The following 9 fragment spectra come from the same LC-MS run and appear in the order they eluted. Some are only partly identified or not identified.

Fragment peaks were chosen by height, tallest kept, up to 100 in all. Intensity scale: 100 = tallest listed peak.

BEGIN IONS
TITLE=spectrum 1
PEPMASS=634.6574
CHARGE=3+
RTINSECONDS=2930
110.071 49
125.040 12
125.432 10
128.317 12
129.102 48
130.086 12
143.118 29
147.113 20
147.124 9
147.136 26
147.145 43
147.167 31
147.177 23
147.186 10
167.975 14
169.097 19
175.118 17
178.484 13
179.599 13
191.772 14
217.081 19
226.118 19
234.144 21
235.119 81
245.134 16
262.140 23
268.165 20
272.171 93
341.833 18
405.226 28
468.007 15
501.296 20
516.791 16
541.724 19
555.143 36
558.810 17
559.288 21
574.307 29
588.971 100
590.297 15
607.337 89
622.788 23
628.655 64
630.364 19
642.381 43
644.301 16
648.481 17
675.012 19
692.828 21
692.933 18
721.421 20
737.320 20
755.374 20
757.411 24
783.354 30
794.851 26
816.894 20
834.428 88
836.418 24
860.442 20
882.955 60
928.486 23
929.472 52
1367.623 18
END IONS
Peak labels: {"y17^3": 588.971, "y16^2": 834.428, "b2": 235.119, "precursor-H2O^3": 628.655, "y17^2": 882.955, "H immonium": 110.071, "y1-H2O": 129.102, "y6": 642.381, "y7": 757.411, "y2": 262.140, "internal PAV": 268.165, "b15-H2O^2": 755.374, "y1": 147.113, "y3-NH3^2": 179.599, "y1-NH3": 130.086}
Proposed sequence: HPPVESGDTPKDPAVIS[+27.9949]K
Assignment confidence: 0.35
Also possible: none of these (prob. 0.65)

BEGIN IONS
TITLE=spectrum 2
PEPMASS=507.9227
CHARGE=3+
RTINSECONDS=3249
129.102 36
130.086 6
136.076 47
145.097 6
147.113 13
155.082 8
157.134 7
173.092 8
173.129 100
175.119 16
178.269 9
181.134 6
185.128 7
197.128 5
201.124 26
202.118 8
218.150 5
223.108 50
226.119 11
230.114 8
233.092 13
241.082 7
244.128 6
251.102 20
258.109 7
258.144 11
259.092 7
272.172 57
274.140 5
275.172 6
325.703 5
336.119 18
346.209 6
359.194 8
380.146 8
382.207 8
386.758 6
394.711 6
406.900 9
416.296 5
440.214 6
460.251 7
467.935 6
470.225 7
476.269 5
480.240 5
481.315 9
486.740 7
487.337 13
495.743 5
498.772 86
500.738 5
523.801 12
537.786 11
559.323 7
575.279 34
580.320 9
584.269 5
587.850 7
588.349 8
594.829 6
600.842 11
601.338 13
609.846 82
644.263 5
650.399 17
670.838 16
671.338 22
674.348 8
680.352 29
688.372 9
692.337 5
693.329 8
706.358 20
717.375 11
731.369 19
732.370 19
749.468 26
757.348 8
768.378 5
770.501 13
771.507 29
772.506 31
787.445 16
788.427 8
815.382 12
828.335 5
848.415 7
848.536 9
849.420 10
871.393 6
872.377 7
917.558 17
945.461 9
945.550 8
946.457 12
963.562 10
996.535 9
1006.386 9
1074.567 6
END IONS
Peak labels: {"Y immonium": 136.076, "y1-H2O": 129.102, "y6": 575.279, "y2-NH3": 201.124, "y8": 731.369, "b2": 336.119, "y1": 147.113, "y3-NH3": 258.144, "y10": 945.461, "y7": 674.348, "b7": 848.415, "y5": 460.251, "y3": 275.172, "y1-NH3": 130.086, "y4": 346.209, "y2": 218.150}
Proposed sequence: [+57.0215]-YDIKDVGVDNAGAK
Assignment confidence: 0.65
Also possible: YD[+57.0215]IKDVGVDNAGAK (prob. 0.10); none of these (prob. 0.25)
Positional isomers that this scan does not fully resolve.

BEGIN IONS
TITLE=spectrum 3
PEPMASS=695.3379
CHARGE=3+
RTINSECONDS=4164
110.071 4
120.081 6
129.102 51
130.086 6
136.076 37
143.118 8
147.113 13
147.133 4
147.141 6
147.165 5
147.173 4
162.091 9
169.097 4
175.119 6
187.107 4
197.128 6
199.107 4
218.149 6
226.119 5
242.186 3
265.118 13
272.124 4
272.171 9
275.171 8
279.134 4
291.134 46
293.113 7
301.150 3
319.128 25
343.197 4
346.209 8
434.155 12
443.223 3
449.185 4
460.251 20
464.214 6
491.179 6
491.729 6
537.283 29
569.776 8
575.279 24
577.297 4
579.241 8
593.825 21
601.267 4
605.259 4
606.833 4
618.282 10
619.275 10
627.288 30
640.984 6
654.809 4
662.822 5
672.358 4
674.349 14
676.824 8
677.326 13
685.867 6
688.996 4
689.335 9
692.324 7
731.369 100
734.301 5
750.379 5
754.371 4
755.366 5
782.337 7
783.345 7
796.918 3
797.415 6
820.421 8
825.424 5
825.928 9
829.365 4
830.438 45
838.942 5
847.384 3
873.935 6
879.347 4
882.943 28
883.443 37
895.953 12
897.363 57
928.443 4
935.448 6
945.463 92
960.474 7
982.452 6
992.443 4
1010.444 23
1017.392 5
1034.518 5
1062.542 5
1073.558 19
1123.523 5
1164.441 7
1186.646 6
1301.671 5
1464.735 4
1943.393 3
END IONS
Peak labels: {"y8": 731.369, "y10": 945.463, "y1-H2O": 129.102, "y9": 830.438, "Y immonium": 136.076, "y11^2": 537.283, "y6": 575.279, "y12^2": 593.825, "y5": 460.251, "y11": 1073.558, "y7": 674.349, "y1": 147.113, "b11^2": 677.326, "b10-NH3^2": 619.275, "y16^2 iso1": 825.928, "precursor-H2O^3": 689.335, "y4": 346.209, "y3": 275.171, "a2": 293.113, "y2": 218.149, "y1-NH3": 130.086, "y15^2 iso1": 797.415, "y12": 1186.646, "y17-NH3^2": 873.935, "internal GKYD": 464.214, "y16^2": 825.424, "b13^2": 755.366, "y13": 1301.671, "internal KDV": 343.197, "internal DVG": 272.124, "y6-H2O^2": 279.134, "y10-NH3": 928.443, "y14": 1464.735, "y5-NH3": 443.223, "internal IK": 242.186, "y15^2": 796.918}
Proposed sequence: [+27.9949]-YENGKYDIKDVGVDNAGAK
Assignment confidence: 0.50
Also possible: YENGK[+27.9949]YDIKDVGVDNAGAK (prob. 0.25); none of these (prob. 0.25)
Positional isomers that this scan does not fully resolve.

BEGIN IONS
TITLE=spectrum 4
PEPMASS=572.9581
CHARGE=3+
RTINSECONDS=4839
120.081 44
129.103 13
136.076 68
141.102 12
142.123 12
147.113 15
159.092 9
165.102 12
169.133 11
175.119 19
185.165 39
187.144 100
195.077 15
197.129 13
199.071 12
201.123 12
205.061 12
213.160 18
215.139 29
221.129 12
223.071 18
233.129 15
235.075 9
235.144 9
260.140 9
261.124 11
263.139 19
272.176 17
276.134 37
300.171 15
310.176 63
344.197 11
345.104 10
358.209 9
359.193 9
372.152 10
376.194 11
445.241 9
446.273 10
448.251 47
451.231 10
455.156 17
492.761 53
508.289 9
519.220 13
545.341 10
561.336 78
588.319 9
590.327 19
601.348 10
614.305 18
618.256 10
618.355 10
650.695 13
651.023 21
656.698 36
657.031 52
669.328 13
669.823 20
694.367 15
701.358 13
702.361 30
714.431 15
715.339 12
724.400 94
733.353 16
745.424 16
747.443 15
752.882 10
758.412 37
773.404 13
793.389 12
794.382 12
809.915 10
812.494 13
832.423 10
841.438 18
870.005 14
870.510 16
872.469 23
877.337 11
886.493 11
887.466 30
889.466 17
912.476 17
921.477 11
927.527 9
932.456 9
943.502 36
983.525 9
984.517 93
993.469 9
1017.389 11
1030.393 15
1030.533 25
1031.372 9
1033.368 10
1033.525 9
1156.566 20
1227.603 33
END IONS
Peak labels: {"a2": 187.144, "y5": 724.400, "y7": 984.517, "y4": 561.336, "Y immonium": 136.076, "y7^2": 492.761, "y3": 448.251, "F immonium": 120.081, "internal FQ": 276.134, "y10": 1227.603, "y6": 887.466, "b2": 215.139, "y9": 1156.566, "y11-NH3^2": 669.823, "y1": 175.119, "y10^2": 614.305, "b7": 733.353, "internal PY-CO": 233.129, "y11-H2O^2": 669.328, "b2-H2O": 197.129, "b7-H2O": 715.339, "y13-H2O^2": 793.389, "internal IS": 201.123, "b3-H2O": 344.197, "internal PY": 261.124, "internal QAGD": 372.152, "b9": 993.469}
Proposed sequence: LTFQAGDPYYISK[+58.0055]R
Assignment confidence: 0.70
Also possible: none of these (prob. 0.30)

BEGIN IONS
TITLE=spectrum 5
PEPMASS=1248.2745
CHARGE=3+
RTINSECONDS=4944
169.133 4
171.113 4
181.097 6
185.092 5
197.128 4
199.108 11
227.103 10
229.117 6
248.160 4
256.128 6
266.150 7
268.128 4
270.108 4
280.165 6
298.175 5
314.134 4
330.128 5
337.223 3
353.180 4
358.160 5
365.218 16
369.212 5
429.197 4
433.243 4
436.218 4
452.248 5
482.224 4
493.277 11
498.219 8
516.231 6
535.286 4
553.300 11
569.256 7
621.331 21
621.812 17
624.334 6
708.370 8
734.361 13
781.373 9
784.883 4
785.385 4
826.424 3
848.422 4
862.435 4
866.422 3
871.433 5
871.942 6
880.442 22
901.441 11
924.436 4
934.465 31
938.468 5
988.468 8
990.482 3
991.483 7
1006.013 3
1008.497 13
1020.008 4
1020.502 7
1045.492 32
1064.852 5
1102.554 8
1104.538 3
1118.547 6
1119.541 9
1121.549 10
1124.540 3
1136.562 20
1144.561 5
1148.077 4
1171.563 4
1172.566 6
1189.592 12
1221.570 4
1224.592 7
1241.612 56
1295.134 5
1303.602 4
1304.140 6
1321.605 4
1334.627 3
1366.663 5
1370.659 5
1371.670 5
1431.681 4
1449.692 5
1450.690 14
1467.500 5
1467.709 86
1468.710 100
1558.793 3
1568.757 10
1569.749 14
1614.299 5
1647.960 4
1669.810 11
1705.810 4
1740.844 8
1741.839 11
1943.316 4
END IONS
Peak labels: no ion series assigned
Proposed sequence: not identified

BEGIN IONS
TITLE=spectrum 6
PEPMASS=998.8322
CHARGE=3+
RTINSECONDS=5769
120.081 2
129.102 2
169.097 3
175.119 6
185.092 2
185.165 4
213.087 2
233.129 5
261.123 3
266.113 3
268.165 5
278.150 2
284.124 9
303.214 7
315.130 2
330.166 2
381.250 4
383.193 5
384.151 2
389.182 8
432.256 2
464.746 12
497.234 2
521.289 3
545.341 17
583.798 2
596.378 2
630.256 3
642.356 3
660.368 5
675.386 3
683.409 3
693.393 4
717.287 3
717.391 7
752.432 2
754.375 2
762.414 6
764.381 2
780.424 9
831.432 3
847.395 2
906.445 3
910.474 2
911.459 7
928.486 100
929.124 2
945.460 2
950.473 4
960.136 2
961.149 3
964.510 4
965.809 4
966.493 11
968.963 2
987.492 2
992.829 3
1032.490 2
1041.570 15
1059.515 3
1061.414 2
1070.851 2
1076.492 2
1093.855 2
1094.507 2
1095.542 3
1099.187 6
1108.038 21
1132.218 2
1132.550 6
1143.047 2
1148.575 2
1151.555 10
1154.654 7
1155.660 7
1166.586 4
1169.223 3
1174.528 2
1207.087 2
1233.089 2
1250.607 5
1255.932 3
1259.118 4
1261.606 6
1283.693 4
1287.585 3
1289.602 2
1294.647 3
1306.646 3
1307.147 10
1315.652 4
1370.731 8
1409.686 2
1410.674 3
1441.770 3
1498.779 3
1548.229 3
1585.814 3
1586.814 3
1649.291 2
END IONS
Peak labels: {"y8": 928.486, "y21^2": 1108.038, "y4": 545.341, "y9": 1041.570, "y8^2": 464.746, "y22^2": 1151.555, "b3": 284.124, "b8": 780.424, "y12": 1370.731, "y10 iso1": 1155.660, "y10": 1154.654, "y8-NH3": 911.459, "y6": 717.391, "y2": 303.214, "y1": 175.119, "b8-H2O": 762.414, "b4": 383.193, "y5": 660.368, "internal PAV": 268.165, "y11": 1283.693, "y18^2": 950.473, "b7": 693.393, "b12": 1166.586, "b10": 964.510, "internal PAVI": 381.250, "y9^2": 521.289, "b13": 1294.647, "y20^2": 1059.515, "b7-H2O": 675.386, "b11": 1095.542, "internal PSMAQD": 630.256, "y25^2": 1306.646, "y7": 831.432, "y15 iso1": 1586.814, "y17-NH3^2": 906.445, "y11^2": 642.356, "y15": 1585.814, "precursor-H2O^3": 992.829, "y13": 1441.770, "internal PA": 169.097, "b3-H2O": 266.113, "y14": 1498.779, "internal SEL": 330.166, "internal PNGDL": 497.234, "a2": 185.092, "y22-NH3^2": 1143.047, "b12^2": 583.798, "y8-H2O": 910.474, "y3": 432.256, "a8": 752.432, "b18-H2O^2": 847.395, "b2": 213.087, "internal AQD": 315.130, "b12-H2O": 1148.575, "internal PNGD": 384.151, "b14": 1409.686, "y23-NH3^2": 1207.087}
Proposed sequence: DPAVIS[-18.0106]KSPSMAQDSGASELLPNGDLEKR
Assignment confidence: 0.75
Also possible: none of these (prob. 0.25)

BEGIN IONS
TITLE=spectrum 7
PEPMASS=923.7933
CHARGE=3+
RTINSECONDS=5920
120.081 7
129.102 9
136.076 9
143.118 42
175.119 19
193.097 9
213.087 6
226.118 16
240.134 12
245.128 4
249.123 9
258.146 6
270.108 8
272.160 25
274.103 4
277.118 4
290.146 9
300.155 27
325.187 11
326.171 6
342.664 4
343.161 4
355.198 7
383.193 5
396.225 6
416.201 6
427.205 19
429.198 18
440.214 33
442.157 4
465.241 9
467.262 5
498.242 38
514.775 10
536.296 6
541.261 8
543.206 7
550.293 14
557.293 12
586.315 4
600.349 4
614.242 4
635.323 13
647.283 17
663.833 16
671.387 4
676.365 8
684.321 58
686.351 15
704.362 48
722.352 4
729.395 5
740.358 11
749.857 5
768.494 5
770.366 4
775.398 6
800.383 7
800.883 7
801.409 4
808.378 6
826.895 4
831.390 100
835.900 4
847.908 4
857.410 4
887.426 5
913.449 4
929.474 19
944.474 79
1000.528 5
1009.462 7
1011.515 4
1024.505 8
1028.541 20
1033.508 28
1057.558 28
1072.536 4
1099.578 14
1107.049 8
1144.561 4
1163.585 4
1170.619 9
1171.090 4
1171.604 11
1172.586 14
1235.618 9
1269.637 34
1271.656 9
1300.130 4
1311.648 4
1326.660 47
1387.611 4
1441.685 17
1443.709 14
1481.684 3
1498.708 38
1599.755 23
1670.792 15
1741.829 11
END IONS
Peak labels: {"y6": 831.390, "y7": 944.474, "y5": 684.321, "b5": 704.362, "y11": 1326.660, "a1": 143.118, "y4": 498.242, "y13": 1498.708, "y10": 1269.637, "y8": 1057.558, "y19^2": 1033.508, "b2": 300.155, "a2": 272.160, "y14": 1599.755, "b8": 1028.541, "b7": 929.474, "y1": 175.119, "y3": 427.205, "b3": 429.198, "y12": 1441.685, "y11^2": 663.833, "internal PQ": 226.118, "y15": 1670.792, "b5-H2O": 686.351, "b9": 1099.578, "b9^2": 550.293, "y9": 1172.586, "b13": 1443.709, "y10^2": 635.323, "internal EK-H2O": 240.134, "b4": 557.293, "internal PQV": 325.187, "y16": 1741.829, "b8^2": 514.775, "b11": 1271.656, "b10": 1170.619, "y2": 290.146, "b7^2": 465.241, "y22^2": 1235.618, "internal DGP": 270.108, "y20^2": 1107.049, "y19-H2O^2": 1024.505, "a5": 676.365, "F immonium": 120.081, "y14^2 iso1": 800.883, "y14^2": 800.383, "internal PQVA": 396.225, "internal PDI": 326.171, "internal EK": 258.146, "internal PD": 213.087, "y6^2": 416.201, "internal GPDI": 383.193, "y13^2": 749.857, "internal PQVAA": 467.262, "b12-NH3": 1311.648, "y21^2": 1171.090, "b6": 801.409, "internal TGD": 274.103, "internal FP": 245.128, "y23^2": 1300.130, "y15^2": 835.900, "y5^2": 342.664, "y15-H2O^2": 826.895, "b17^2": 913.449, "b16-H2O^2": 847.908, "b8-NH3": 1011.515, "y13-NH3": 1481.684}
Proposed sequence: [+57.0215]-LEEKFPQVAATGDGPDIIFWAHDR
Assignment confidence: 0.80
Also possible: LE[+57.0215]EKFPQVAATGDGPDIIFWAHDR (prob. 0.05); none of these (prob. 0.15)
Positional isomers that this scan does not fully resolve.

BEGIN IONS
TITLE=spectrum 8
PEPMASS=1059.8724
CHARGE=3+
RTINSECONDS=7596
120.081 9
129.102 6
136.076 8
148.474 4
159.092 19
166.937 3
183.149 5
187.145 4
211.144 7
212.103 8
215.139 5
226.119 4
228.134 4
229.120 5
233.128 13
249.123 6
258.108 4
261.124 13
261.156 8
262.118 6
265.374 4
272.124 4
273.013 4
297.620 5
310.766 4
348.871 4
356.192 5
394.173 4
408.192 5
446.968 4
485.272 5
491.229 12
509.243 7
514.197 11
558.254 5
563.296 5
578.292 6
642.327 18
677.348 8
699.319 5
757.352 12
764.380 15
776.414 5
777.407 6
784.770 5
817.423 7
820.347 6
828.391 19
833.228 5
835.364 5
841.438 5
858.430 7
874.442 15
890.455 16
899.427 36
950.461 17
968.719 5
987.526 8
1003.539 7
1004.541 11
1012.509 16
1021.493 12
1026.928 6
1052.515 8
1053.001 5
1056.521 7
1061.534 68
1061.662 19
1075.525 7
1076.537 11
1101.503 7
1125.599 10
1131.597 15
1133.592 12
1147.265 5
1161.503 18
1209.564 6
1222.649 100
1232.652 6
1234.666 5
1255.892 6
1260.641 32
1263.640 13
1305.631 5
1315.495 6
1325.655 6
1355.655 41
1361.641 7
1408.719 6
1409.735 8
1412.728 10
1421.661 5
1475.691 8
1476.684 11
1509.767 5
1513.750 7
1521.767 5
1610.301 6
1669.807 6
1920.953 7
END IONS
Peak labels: {"y12": 1222.649, "y9": 899.427, "y8": 828.391, "W immonium": 159.092, "y6": 642.327, "y17-NH3^2": 950.461, "y10": 1012.509, "b8-NH3": 874.442, "b19-NH3^2": 1131.597, "y7": 757.352, "b9": 1004.541, "y11": 1125.599, "F immonium": 120.081, "b9-NH3": 987.526, "Y immonium": 136.076, "b2-NH3": 211.144, "y13": 1408.719, "b24^2": 1325.655, "y1-H2O": 129.102, "y14": 1509.767, "internal PYF": 408.192, "internal NLQ": 356.192, "b13": 1521.767, "y11^2": 563.296, "internal AAD": 258.108}
Proposed sequence: GK[+42.0470]SALMFNLQEPYFTWPLIAADGGYAFK
Assignment confidence: 0.35
Also possible: none of these (prob. 0.65)

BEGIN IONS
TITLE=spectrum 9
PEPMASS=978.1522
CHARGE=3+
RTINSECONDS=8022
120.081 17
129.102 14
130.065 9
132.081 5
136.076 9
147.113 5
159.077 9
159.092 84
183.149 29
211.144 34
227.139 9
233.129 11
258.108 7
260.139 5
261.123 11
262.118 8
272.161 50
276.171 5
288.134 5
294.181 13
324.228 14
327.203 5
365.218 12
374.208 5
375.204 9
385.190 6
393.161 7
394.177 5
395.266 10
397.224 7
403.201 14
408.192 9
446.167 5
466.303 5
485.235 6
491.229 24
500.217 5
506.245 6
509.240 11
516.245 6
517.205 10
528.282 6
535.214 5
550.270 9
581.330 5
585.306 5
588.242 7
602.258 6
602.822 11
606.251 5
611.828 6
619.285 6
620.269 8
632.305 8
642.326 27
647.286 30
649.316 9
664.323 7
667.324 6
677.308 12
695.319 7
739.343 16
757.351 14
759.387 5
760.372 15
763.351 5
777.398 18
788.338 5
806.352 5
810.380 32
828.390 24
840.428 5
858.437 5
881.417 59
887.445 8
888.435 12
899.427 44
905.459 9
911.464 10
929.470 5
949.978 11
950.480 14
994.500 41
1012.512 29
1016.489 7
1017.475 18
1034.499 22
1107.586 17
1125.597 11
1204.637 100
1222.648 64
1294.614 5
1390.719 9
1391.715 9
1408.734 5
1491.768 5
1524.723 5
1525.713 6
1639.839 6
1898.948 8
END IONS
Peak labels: no ion series assigned
Proposed sequence: none found

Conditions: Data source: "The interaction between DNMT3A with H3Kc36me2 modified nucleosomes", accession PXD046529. organism=Homo sapiens. Cross-linking mass spectrometry of recombinant DNMT3A1 (residues 1-427) bound to H3Kc36me2-modified nucleosomes, to map the interfaces between the methyltransferase and the nucleosome. All runs come from one cross-linked complex and are repeat injections or replicates, with no condition groups. Digested with trypsin. Acquisition was done on Orbitrap Fusion Lumos.